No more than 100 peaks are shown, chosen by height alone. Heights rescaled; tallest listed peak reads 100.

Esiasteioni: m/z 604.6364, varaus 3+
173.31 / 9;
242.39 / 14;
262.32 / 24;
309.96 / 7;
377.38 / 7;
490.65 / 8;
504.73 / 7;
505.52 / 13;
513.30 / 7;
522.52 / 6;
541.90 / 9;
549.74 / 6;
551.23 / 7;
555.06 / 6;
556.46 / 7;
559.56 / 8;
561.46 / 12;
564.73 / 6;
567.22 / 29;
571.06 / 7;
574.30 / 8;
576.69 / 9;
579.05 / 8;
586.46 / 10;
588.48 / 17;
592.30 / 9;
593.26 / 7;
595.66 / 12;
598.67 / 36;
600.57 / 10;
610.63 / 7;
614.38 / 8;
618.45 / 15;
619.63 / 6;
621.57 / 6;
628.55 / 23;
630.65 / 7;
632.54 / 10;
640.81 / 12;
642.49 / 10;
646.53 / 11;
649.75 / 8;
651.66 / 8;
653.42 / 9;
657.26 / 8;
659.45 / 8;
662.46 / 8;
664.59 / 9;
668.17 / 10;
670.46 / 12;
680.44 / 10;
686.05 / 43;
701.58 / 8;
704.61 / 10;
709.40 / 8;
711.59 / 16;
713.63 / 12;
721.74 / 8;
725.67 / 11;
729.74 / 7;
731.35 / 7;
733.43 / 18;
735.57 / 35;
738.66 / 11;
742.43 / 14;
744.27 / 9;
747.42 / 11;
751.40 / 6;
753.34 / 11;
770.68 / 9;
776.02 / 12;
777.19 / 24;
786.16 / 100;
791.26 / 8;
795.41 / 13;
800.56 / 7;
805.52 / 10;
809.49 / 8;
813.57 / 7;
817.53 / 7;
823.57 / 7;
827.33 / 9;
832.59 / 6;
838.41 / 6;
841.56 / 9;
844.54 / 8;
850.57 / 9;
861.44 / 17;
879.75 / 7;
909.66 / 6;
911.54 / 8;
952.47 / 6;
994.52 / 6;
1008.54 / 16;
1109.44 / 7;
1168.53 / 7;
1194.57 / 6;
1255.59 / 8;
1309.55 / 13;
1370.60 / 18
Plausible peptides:
1. LKTVDSC[Carbamidomethyl]FQDLKDSR - near certain, 99%
Molecular formula: C76H126N22O27S; Monoisotopic mass: 1810.8883 Da; Mass error: -0.5 ppm; Bonds covered: 12 of 14; Species: Pogona vitticeps; Precursor neutral mass: 1810.887 Da
What each peak is:
- y2, 262.32
- y3, 377.38
- y5, 618.45
- y5++, 309.96
- y6, 733.43
- y7, 861.44
- y8, 1008.54
- y8++, 504.73
- y9, 1168.53
- y10, 1255.59
- y10++, 628.55
- y11, 1370.60
- y11++, 686.05
- y12++, 735.57
- y13++, 786.16
- y14+++, 567.22
- b2, 242.39
- b10, 1194.57
- b13++, 776.02
- b12-H2O++, 709.40
- precursor-H2O+++, 598.67
- y5 isotope, 619.63

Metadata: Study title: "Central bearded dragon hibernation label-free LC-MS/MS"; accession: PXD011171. Material from Pogona vitticeps was analysed. The digest was prepared with trypsin. Data were collected on Orbitrap Fusion Lumos. Fragment masses are of low resolution, good to about 0.5 m/z.